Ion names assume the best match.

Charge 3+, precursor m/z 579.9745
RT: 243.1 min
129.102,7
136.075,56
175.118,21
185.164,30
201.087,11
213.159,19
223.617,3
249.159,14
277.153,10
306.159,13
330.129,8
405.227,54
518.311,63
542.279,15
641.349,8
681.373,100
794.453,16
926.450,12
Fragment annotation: 136.075 is imm. Y | 175.118 is y(1) | 185.164 is a(2) | 201.087 is int(AE) | 213.159 is b(2) | 249.159 is int(LY-CO) | 277.153 is int(LY) | 306.159 is y(2) | 330.129 is int(AEE) | 405.227 is y(3) | 518.311 is y(4) | 542.279 is b(5) | 641.349 is b(6) | 681.373 is y(5) | 794.453 is y(6) | 926.450 is b(9)-H2O
Candidate: VLAEEVSDTLYLVMR
Confidence: very strong, 99%
Modified residues: none
Elemental formula: C77H128N18O25S
Monoisotopic mass: 1736.9019 Da
Precursor error: -0.1 ppm
Intensity explained: 98%
Bond coverage: 9 of 14
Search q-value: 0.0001
Residues whose order the peaks leave open: V1-L2, A3-E5, S7-T9

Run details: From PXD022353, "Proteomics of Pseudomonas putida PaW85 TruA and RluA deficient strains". The sample is from Pseudomonas putida KT2440. Recorded for this sample: strain: PaW85 (KT2440 isogenic); material: whole cells; genotype: truA deletion; medium: M9 glucose + casamino acids; time: mid-log phase. Digested with trypsin. For these measurements the instrument was LTQ Orbitrap XL.